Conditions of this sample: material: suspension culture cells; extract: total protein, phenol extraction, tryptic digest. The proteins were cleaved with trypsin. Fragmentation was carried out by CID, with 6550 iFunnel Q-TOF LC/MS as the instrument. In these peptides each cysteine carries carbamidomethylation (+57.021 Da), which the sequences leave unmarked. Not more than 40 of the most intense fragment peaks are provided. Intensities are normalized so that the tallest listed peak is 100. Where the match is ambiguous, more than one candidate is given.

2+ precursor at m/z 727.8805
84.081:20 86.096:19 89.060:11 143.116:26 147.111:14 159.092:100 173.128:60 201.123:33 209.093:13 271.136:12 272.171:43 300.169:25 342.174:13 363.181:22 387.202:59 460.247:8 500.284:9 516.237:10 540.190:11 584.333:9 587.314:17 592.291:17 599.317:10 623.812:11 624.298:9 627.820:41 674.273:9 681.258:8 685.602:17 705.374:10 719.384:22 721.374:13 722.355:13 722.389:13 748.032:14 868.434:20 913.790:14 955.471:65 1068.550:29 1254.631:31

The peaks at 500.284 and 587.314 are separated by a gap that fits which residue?
Gap: 87.030 | Match: serine (S) | Residue mass: 87.032

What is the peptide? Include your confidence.
  SIWISYLTQTDK (prob. 99%)

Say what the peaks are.
147.111 y1+, 363.181 y3+, 592.291 y5+, 705.374 y6+, 868.434 y7+, 955.471 y8+, 1068.550 y9+, 1254.631 y10+, 627.820 y10++, 201.123 b2+, 387.202 b3+, 500.284 b4+, 587.314 b5+, 173.128 a2+, 300.169 int. IW, 84.081 imm(K-NH3), 86.096 imm(L/I), 159.092 imm(W)

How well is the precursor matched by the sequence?
Theoretical m/z = 727.8799, thus error = +0.8 ppm.

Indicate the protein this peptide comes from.
Catalase (A0A6G8IRL7), residues 465 to 476.

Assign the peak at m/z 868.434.
m/z 868.434 = y7+; the last 7 residues (YLTQTDK), charge 1+.